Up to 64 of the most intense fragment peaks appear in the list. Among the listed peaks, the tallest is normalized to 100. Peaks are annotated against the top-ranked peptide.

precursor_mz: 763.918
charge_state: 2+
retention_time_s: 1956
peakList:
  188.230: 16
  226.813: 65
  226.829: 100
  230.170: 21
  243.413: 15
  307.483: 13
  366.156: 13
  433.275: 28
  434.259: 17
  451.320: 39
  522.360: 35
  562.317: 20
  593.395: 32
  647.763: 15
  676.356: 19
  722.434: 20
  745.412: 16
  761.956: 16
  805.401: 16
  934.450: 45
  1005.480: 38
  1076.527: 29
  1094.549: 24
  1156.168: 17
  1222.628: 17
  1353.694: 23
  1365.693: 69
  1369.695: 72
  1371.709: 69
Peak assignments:
- y1, 451.320
- y2, 522.360
- y3, 593.395
- y4, 722.434
- y7, 1094.549
- b1, 433.275
- b2, 562.317
- b3, 676.356
- b4, 805.401
- b5, 934.450
- b6, 1005.480
- b7, 1076.527
Proposed peptide: (+304.21)-QQ(+0.98)NEEAAK(+304.21)
How sure: likely, 70%
Could also be: (+304.21)-Q(+0.98)QNEEAAK(+304.21), long shot, 25%
Neutral mass: 1525.821 Da

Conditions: Protease for the digest: trypsin. Instrument: Orbitrap Fusion Lumos.